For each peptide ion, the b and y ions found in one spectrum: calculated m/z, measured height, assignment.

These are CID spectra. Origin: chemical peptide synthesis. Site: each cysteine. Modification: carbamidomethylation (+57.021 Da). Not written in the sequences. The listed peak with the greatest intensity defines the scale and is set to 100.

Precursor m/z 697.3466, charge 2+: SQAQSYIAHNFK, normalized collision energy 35
peak_mz=216.098, i=17.8, ion=b2
peak_mz=287.135, i=19.9, ion=b3
peak_mz=294.181, i=7.9, ion=y2
peak_mz=365.206, i=0.3, ion=y6++
peak_mz=408.224, i=30.8, ion=y3
peak_mz=415.194, i=8.8, ion=b4
peak_mz=490.253, i=4.0, ion=y8++
peak_mz=502.226, i=10.6, ion=b5
peak_mz=545.283, i=70.9, ion=y4
peak_mz=550.760, i=1.8, ion=b10++
peak_mz=554.283, i=8.3, ion=y9++
peak_mz=589.801, i=95.9, ion=y10++
peak_mz=616.320, i=91.9, ion=y5
peak_mz=624.294, i=5.0, ion=b11++
peak_mz=653.831, i=6.9, ion=y11++
peak_mz=665.289, i=12.5, ion=b6
peak_mz=729.404, i=56.5, ion=y6
peak_mz=778.373, i=10.8, ion=b7
peak_mz=849.410, i=8.7, ion=b8
peak_mz=892.468, i=54.3, ion=y7
peak_mz=979.500, i=100.0, ion=y8
peak_mz=986.469, i=32.5, ion=b9
peak_mz=1100.512, i=19.0, ion=b10
peak_mz=1107.558, i=35.0, ion=y9
peak_mz=1178.595, i=64.0, ion=y10
peak_mz=1247.580, i=17.9, ion=b11

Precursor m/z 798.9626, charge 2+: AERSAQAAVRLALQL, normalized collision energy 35
peak_mz=260.160, i=1.0, ion=y2
peak_mz=357.188, i=7.2, ion=b3
peak_mz=373.245, i=1.1, ion=y3
peak_mz=393.199, i=2.3, ion=b8++
peak_mz=442.733, i=4.3, ion=b9++
peak_mz=444.220, i=3.0, ion=b4
peak_mz=444.282, i=3.0, ion=y4
peak_mz=477.808, i=0.3, ion=y9++
peak_mz=515.257, i=3.2, ion=b5
peak_mz=520.783, i=16.2, ion=b10++
peak_mz=541.838, i=1.1, ion=y10++
peak_mz=557.366, i=1.2, ion=y5
peak_mz=577.325, i=2.9, ion=b11++
peak_mz=577.356, i=2.9, ion=y11++
peak_mz=612.844, i=7.7, ion=b12++
peak_mz=643.316, i=8.2, ion=b6
peak_mz=669.386, i=15.6, ion=b13++
peak_mz=698.923, i=100.0, ion=y13++
peak_mz=713.467, i=12.6, ion=y6
peak_mz=714.353, i=12.2, ion=b7
peak_mz=733.415, i=59.0, ion=b14++
peak_mz=763.444, i=7.8, ion=y14++
peak_mz=785.390, i=8.2, ion=b8
peak_mz=812.535, i=5.4, ion=y7
peak_mz=883.572, i=13.0, ion=y8
peak_mz=884.458, i=14.4, ion=b9
peak_mz=954.609, i=15.9, ion=y9
peak_mz=1040.560, i=2.2, ion=b10
peak_mz=1082.668, i=8.8, ion=y10
peak_mz=1153.644, i=9.2, ion=b11
peak_mz=1153.705, i=9.2, ion=y11
peak_mz=1224.681, i=0.7, ion=b12
peak_mz=1240.737, i=24.1, ion=y12
peak_mz=1337.765, i=1.0, ion=b13
peak_mz=1396.838, i=0.3, ion=y13
peak_mz=1465.823, i=0.1, ion=b14

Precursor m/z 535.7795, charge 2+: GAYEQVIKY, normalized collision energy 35
peak_mz=182.081, i=35.9, ion=y1
peak_mz=292.129, i=2.0, ion=b3
peak_mz=310.176, i=44.7, ion=y2
peak_mz=390.219, i=0.2, ion=y6++
peak_mz=421.172, i=4.1, ion=b4
peak_mz=423.260, i=8.0, ion=y3
peak_mz=445.243, i=37.5, ion=b8++
peak_mz=471.750, i=11.5, ion=y7++
peak_mz=507.269, i=5.0, ion=y8++
peak_mz=522.329, i=2.8, ion=y4
peak_mz=549.230, i=4.9, ion=b5
peak_mz=648.299, i=13.0, ion=b6
peak_mz=650.387, i=2.6, ion=y5
peak_mz=761.383, i=100.0, ion=b7
peak_mz=779.430, i=3.8, ion=y6
peak_mz=889.478, i=83.3, ion=b8
peak_mz=942.493, i=2.8, ion=y7

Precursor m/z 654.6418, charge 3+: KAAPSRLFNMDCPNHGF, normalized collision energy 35
peak_mz=200.139, i=0.5, ion=b2
peak_mz=223.108, i=0.5, ion=y2
peak_mz=228.134, i=0.1, ion=b5++
peak_mz=237.608, i=0.1, ion=y4++
peak_mz=271.176, i=1.3, ion=b3
peak_mz=286.135, i=0.3, ion=y5++
peak_mz=306.185, i=0.1, ion=b6++
peak_mz=360.167, i=4.0, ion=y3
peak_mz=366.150, i=0.2, ion=y6++
peak_mz=368.229, i=0.2, ion=b4
peak_mz=423.664, i=0.6, ion=y7++
peak_mz=436.261, i=1.2, ion=b8++
peak_mz=455.261, i=0.6, ion=b5
peak_mz=474.210, i=0.8, ion=y4
peak_mz=489.184, i=2.2, ion=y8++
peak_mz=493.283, i=1.5, ion=b9++
peak_mz=546.205, i=0.6, ion=y9++
peak_mz=558.803, i=3.9, ion=b10++
peak_mz=571.262, i=18.8, ion=y5
peak_mz=611.362, i=0.8, ion=b6
peak_mz=616.316, i=24.6, ion=b11++
peak_mz=619.740, i=0.6, ion=y10++
peak_mz=676.282, i=0.1, ion=y11++
peak_mz=696.332, i=4.6, ion=b12++
peak_mz=724.446, i=0.2, ion=b7
peak_mz=731.293, i=16.4, ion=y6
peak_mz=744.858, i=1.2, ion=b13++
peak_mz=754.332, i=1.1, ion=y12++
peak_mz=797.848, i=2.6, ion=y13++
peak_mz=801.879, i=16.7, ion=b14++
peak_mz=846.320, i=51.3, ion=y7
peak_mz=846.375, i=51.3, ion=y14++
peak_mz=870.409, i=6.1, ion=b15++
peak_mz=871.515, i=1.7, ion=b8
peak_mz=881.893, i=52.1, ion=y15++
peak_mz=898.920, i=1.3, ion=b16++
peak_mz=917.412, i=100.0, ion=y16++
peak_mz=977.360, i=1.5, ion=y8
peak_mz=985.558, i=0.6, ion=b9
peak_mz=1091.403, i=1.3, ion=y9
peak_mz=1116.598, i=0.5, ion=b10
peak_mz=1231.625, i=0.6, ion=b11
peak_mz=1238.472, i=0.4, ion=y10
peak_mz=1351.556, i=0.2, ion=y11
peak_mz=1507.657, i=0.1, ion=y12

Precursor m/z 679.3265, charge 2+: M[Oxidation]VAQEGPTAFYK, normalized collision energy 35
peak_mz=247.111, i=25.4, ion=b2
peak_mz=310.176, i=18.7, ion=y2
peak_mz=318.148, i=25.5, ion=b3
peak_mz=446.207, i=20.3, ion=b4
peak_mz=457.245, i=35.1, ion=y3
peak_mz=520.756, i=1.9, ion=y9++
peak_mz=528.282, i=16.5, ion=y4
peak_mz=556.275, i=8.8, ion=y10++
peak_mz=575.249, i=44.7, ion=b5
peak_mz=629.329, i=8.9, ion=y5
peak_mz=632.271, i=18.3, ion=b6
peak_mz=726.382, i=29.6, ion=y6
peak_mz=729.324, i=2.6, ion=b7
peak_mz=783.404, i=100.0, ion=y7
peak_mz=830.371, i=4.7, ion=b8
peak_mz=901.408, i=18.7, ion=b9
peak_mz=912.446, i=53.3, ion=y8
peak_mz=1040.505, i=59.5, ion=y9
peak_mz=1048.477, i=23.3, ion=b10
peak_mz=1111.542, i=88.5, ion=y10
peak_mz=1210.610, i=1.2, ion=y11
peak_mz=1211.540, i=14.5, ion=b11

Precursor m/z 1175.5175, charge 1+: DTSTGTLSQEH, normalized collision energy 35
peak_mz=405.162, i=0.1, ion=b4
peak_mz=413.178, i=4.5, ion=y3
peak_mz=462.183, i=0.5, ion=b5
peak_mz=500.210, i=34.3, ion=y4
peak_mz=563.231, i=2.6, ion=b6
peak_mz=613.294, i=15.4, ion=y5
peak_mz=676.315, i=6.9, ion=b7
peak_mz=714.342, i=8.9, ion=y6
peak_mz=763.347, i=4.7, ion=b8
peak_mz=771.363, i=26.5, ion=y7
peak_mz=872.411, i=27.7, ion=y8
peak_mz=891.405, i=6.5, ion=b9
peak_mz=959.443, i=31.0, ion=y9
peak_mz=1020.448, i=33.5, ion=b10
peak_mz=1060.491, i=100.0, ion=y10

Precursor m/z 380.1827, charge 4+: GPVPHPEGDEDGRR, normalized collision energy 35
peak_mz=111.078, i=0.1, ion=y2+++
peak_mz=130.085, i=1.3, ion=y3+++
peak_mz=155.081, i=18.5, ion=b2
peak_mz=166.114, i=1.8, ion=y2++
peak_mz=175.119, i=3.7, ion=y1
peak_mz=194.624, i=33.9, ion=y3++
peak_mz=211.442, i=1.6, ion=y5+++
peak_mz=244.634, i=2.4, ion=b5++
peak_mz=252.138, i=3.2, ion=y4++
peak_mz=254.150, i=12.3, ion=b3
peak_mz=268.791, i=1.2, ion=y7+++
peak_mz=293.161, i=1.1, ion=b6++
peak_mz=316.659, i=12.6, ion=y5++
peak_mz=331.220, i=1.1, ion=y2
peak_mz=344.156, i=43.2, ion=y9+++
peak_mz=351.203, i=2.5, ion=b4
peak_mz=374.173, i=31.7, ion=y6++
peak_mz=386.193, i=1.6, ion=b8++
peak_mz=388.242, i=1.0, ion=y3
peak_mz=389.843, i=29.8, ion=y10+++
peak_mz=402.683, i=6.0, ion=y7++
peak_mz=422.194, i=100.0, ion=y11+++
peak_mz=443.706, i=5.3, ion=b9++
peak_mz=448.537, i=4.5, ion=b13+++
peak_mz=455.216, i=77.4, ion=y12+++
peak_mz=467.205, i=2.5, ion=y8++
peak_mz=487.567, i=4.0, ion=y13+++
peak_mz=488.262, i=10.8, ion=b5
peak_mz=503.268, i=1.9, ion=y4
peak_mz=508.228, i=1.6, ion=b10++
peak_mz=515.731, i=38.4, ion=y9++
peak_mz=565.741, i=12.1, ion=b11++
peak_mz=584.260, i=1.5, ion=y10++
peak_mz=585.314, i=1.4, ion=b6
peak_mz=594.252, i=0.8, ion=b12++
peak_mz=632.311, i=0.9, ion=y5
peak_mz=632.787, i=0.9, ion=y11++
peak_mz=672.302, i=2.1, ion=b13++
peak_mz=682.321, i=0.1, ion=y12++
peak_mz=714.357, i=0.2, ion=b7
peak_mz=771.378, i=0.4, ion=b8
peak_mz=886.405, i=0.4, ion=b9
peak_mz=1015.448, i=0.1, ion=b10

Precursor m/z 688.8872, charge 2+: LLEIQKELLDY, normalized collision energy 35
peak_mz=227.175, i=15.6, ion=b2
peak_mz=297.108, i=48.6, ion=y2
peak_mz=356.218, i=26.5, ion=b3
peak_mz=363.231, i=0.2, ion=b6++
peak_mz=410.192, i=14.7, ion=y3
peak_mz=427.753, i=2.0, ion=b7++
peak_mz=454.740, i=0.3, ion=y7++
peak_mz=469.302, i=13.0, ion=b4
peak_mz=484.295, i=19.4, ion=b8++
peak_mz=511.282, i=0.8, ion=y8++
peak_mz=523.276, i=6.2, ion=y4
peak_mz=540.837, i=10.1, ion=b9++
peak_mz=575.803, i=7.2, ion=y9++
peak_mz=597.361, i=25.3, ion=b5
peak_mz=598.350, i=100.0, ion=b10++
peak_mz=632.345, i=2.8, ion=y10++
peak_mz=652.319, i=7.8, ion=y5
peak_mz=725.456, i=7.2, ion=b6
peak_mz=780.414, i=25.7, ion=y6
peak_mz=854.498, i=15.9, ion=b7
peak_mz=908.472, i=30.6, ion=y7
peak_mz=967.582, i=50.6, ion=b8
peak_mz=1021.556, i=22.5, ion=y8
peak_mz=1080.666, i=89.2, ion=b9
peak_mz=1150.599, i=27.4, ion=y9
peak_mz=1195.693, i=15.2, ion=b10
peak_mz=1263.683, i=0.6, ion=y10

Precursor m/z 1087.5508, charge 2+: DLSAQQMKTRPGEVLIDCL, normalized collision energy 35
peak_mz=316.150, i=0.6, ion=b3
peak_mz=387.187, i=1.1, ion=b4
peak_mz=407.159, i=2.9, ion=y3
peak_mz=502.247, i=2.0, ion=b9++
peak_mz=515.246, i=3.0, ion=b5
peak_mz=520.244, i=2.2, ion=y4
peak_mz=580.298, i=0.9, ion=b10++
peak_mz=633.328, i=4.6, ion=y5
peak_mz=643.305, i=6.4, ion=b6
peak_mz=657.335, i=2.0, ion=b12++
peak_mz=721.856, i=4.1, ion=b13++
peak_mz=732.396, i=2.9, ion=y6
peak_mz=766.402, i=1.5, ion=y13++
peak_mz=771.391, i=5.0, ion=b14++
peak_mz=774.345, i=10.0, ion=b7
peak_mz=827.933, i=14.9, ion=b15++
peak_mz=830.431, i=2.3, ion=y14++
peak_mz=861.439, i=3.1, ion=y7
peak_mz=884.475, i=33.3, ion=b16++
peak_mz=894.461, i=4.0, ion=y15++
peak_mz=902.440, i=3.6, ion=b8
peak_mz=918.460, i=0.5, ion=y8
peak_mz=929.979, i=9.4, ion=y16++
peak_mz=941.988, i=100.0, ion=b17++
peak_mz=973.495, i=26.0, ion=y17++
peak_mz=1003.488, i=13.9, ion=b9
peak_mz=1015.513, i=40.5, ion=y9
peak_mz=1022.004, i=14.6, ion=b18++
peak_mz=1030.037, i=75.5, ion=y18++
peak_mz=1159.589, i=62.5, ion=b10
peak_mz=1171.614, i=24.6, ion=y10
peak_mz=1256.642, i=2.0, ion=b11
peak_mz=1272.662, i=40.3, ion=y11
peak_mz=1313.663, i=3.9, ion=b12
peak_mz=1400.757, i=29.0, ion=y12
peak_mz=1442.706, i=14.2, ion=b13
peak_mz=1531.797, i=17.7, ion=y13
peak_mz=1541.774, i=14.3, ion=b14
peak_mz=1654.858, i=7.0, ion=b15
peak_mz=1659.856, i=7.3, ion=y14
peak_mz=1767.942, i=3.2, ion=b16
peak_mz=1787.914, i=2.4, ion=y15
peak_mz=1858.951, i=0.8, ion=y16
peak_mz=1882.969, i=2.2, ion=b17
peak_mz=1945.983, i=0.5, ion=y17

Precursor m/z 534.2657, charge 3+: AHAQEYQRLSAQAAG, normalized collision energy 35
peak_mz=209.103, i=0.1, ion=b2
peak_mz=218.114, i=1.1, ion=y3
peak_mz=269.124, i=0.1, ion=b5++
peak_mz=280.140, i=0.1, ion=b3
peak_mz=346.172, i=0.9, ion=y4
peak_mz=350.656, i=0.5, ion=b6++
peak_mz=387.217, i=0.1, ion=y8++
peak_mz=408.199, i=0.1, ion=b4
peak_mz=417.209, i=0.8, ion=y5
peak_mz=451.246, i=0.1, ion=y9++
peak_mz=492.736, i=1.0, ion=b8++
peak_mz=537.242, i=0.1, ion=b5
peak_mz=549.278, i=2.9, ion=b9++
peak_mz=592.794, i=3.5, ion=b10++
peak_mz=597.299, i=0.1, ion=y11++
peak_mz=617.325, i=0.3, ion=y7
peak_mz=628.313, i=2.7, ion=b11++
peak_mz=692.342, i=28.1, ion=b12++
peak_mz=700.305, i=0.1, ion=b6
peak_mz=727.860, i=100.0, ion=b13++
peak_mz=763.379, i=1.5, ion=b14++
peak_mz=765.376, i=0.1, ion=y14++
peak_mz=773.426, i=0.2, ion=y8
peak_mz=828.363, i=0.1, ion=b7
peak_mz=901.485, i=0.1, ion=y9
peak_mz=1064.548, i=0.1, ion=y10
peak_mz=1097.549, i=0.1, ion=b9
peak_mz=1184.581, i=0.1, ion=b10
peak_mz=1255.618, i=0.1, ion=b11